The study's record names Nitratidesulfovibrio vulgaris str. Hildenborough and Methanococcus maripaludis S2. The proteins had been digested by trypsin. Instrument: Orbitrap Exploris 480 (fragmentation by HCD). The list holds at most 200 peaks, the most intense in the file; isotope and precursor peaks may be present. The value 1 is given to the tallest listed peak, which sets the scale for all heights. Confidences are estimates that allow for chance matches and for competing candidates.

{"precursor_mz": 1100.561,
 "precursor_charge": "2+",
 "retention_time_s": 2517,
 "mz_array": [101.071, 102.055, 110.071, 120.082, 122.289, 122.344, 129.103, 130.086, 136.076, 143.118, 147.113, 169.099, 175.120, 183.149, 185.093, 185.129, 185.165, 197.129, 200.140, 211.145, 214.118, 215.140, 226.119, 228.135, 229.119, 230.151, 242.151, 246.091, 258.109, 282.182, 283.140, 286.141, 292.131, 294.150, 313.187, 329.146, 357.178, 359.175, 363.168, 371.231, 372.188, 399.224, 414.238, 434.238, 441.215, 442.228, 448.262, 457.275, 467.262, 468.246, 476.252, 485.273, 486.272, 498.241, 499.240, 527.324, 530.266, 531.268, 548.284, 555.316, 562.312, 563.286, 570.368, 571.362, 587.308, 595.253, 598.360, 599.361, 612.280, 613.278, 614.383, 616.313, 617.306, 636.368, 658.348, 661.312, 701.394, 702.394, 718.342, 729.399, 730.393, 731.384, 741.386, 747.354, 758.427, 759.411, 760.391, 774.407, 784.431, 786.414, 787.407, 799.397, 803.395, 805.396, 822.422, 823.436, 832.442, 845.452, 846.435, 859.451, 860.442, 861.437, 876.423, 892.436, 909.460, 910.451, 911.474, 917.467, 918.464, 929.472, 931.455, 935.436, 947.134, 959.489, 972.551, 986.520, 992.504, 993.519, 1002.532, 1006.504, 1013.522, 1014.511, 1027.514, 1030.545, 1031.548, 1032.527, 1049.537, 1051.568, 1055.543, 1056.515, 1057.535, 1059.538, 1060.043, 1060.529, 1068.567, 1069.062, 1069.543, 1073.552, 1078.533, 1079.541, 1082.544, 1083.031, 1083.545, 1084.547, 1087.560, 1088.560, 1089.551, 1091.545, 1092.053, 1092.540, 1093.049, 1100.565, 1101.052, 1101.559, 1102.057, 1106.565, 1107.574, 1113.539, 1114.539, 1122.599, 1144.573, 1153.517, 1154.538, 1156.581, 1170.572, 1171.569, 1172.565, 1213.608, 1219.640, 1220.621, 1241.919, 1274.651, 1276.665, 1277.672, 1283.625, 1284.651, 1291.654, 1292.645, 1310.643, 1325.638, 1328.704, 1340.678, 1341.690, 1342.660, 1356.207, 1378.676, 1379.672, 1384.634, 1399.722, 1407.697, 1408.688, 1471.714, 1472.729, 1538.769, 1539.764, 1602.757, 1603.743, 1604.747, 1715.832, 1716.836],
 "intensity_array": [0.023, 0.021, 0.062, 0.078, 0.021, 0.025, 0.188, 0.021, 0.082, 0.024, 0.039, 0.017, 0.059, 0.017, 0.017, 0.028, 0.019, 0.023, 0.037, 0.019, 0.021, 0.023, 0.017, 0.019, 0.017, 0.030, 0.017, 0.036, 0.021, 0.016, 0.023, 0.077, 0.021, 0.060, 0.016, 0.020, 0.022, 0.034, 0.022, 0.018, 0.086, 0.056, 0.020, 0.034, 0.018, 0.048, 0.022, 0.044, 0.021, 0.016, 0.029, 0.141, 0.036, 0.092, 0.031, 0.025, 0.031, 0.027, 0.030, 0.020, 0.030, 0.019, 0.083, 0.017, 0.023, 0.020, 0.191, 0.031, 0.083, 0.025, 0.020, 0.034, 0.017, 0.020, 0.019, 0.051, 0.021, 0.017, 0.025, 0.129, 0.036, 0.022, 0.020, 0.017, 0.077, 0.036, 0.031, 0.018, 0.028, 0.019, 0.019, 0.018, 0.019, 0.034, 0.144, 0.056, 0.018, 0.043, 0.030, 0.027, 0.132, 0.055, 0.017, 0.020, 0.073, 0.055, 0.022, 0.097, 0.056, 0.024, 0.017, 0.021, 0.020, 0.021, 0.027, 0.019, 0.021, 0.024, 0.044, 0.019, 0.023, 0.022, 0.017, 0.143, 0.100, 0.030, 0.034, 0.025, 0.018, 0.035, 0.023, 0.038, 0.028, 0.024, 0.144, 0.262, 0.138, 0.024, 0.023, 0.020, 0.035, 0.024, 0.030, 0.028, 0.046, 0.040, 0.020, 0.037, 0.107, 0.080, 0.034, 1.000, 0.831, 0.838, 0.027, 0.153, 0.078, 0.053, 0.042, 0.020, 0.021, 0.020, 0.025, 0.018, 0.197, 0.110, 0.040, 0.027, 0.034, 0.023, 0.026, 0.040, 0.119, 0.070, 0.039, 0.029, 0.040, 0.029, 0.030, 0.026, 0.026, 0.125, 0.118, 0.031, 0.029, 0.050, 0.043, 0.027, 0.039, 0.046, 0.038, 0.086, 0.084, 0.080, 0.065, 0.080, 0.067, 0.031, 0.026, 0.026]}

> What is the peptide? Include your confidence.
AKGDLIMMGIGGFSPLNGFM(+15.99)K
Conf.: very high, 99%

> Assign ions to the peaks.
1170.57 -> y(11); 598.36 -> b(6); 129.10 -> y(1)-H2O; 1106.57 -> y(11)-CH4SO; 822.42 -> y(7); 1030.55 -> b(10); 485.27 -> b(5); 1069.54 -> b(11)-H2O; 860.44 -> b(8); 729.40 -> b(7); 1340.68 -> y(13); 1276.67 -> y(13)-CH4SO; 1341.69 -> y(13) 13C; 1171.57 -> y(11) 13C; 1092.05 -> parent-NH3 2+; 1031.55 -> b(10) 13C; 917.47 -> b(9); 498.24 -> y(4); 372.19 -> b(4); 1471.71 -> y(14); 1472.73 -> y(14) 13C; 612.28 -> y(5); 1602.76 -> y(15); 120.08 -> imm. F; 1107.57 -> y(11)-CH4SO 13C; 758.43 -> y(7)-CH4SO; 286.14 -> int GDL; 909.46 -> y(8); 1277.67 -> y(13)-CH4SO 13C; 294.15 -> y(2); 918.46 -> b(9) 13C; 399.22 -> int GDLI; 1113.54 -> y(10); 1378.68 -> b(14); 1087.56 -> b(11); 457.28 -> a(5); 1379.67 -> b(14) 13C; 845.45 -> y(8)-CH4SO; 1114.54 -> y(10) 13C; 1088.56 -> b(11) 13C; 1291.65 -> b(13); 1172.57 -> y(11) 13C2; 1274.65 -> b(13)-NH3; 147.11 -> y(1); 1283.63 -> y(12); 200.14 -> b(2); 1091.55 -> parent-H2O 2+; 486.27 -> b(5) 13C; 1056.52 -> y(9); 434.24 -> y(4)-CH4SO; 359.18 -> int MGIG; 805.40 -> y(7)-NH3; 499.24 -> y(4) 13C; 599.36 -> b(6) 13C; 230.15 -> y(2)-CH4SO; 548.28 -> y(5)-CH4SO; 1716.84 -> y(16) 13C; 1715.83 -> y(16); 613.28 -> y(5) 13C; 1013.52 -> b(10)-NH3; 1144.57 -> b(12); 130.09 -> y(1)-NH3; 292.13 -> int GFS; 467.26 -> b(5)-H2O; 414.24 -> int KGDL; 1153.52 -> y(11)-NH3; 595.25 -> y(5)-NH3; 892.44 -> y(8)-NH3; 786.41 -> b(16)-NH3 2+; 228.14 -> int LN; 211.15 -> int PL; 441.22 -> y(3); 832.44 -> a(8); 229.12 -> int DL; 185.09 -> int SP; 1027.51 -> b(20) 2+; 183.15 -> int PL-CO; 468.25 -> b(5)-NH3

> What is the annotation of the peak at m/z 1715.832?
The peak at m/z 1715.832 is the ion y(16), which here means the last 16 residues (IMMGIGGFSPLNGFMK), charge 1+.

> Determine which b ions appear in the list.
b2, b4, b5, b6, b7, b8, b9, b10, b11, b12, b13, b14 and b20.

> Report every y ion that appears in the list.
y1, y2, y3, y4, y5, y7, y8, y9, y10, y11, y12, y13, y14, y15 and y16.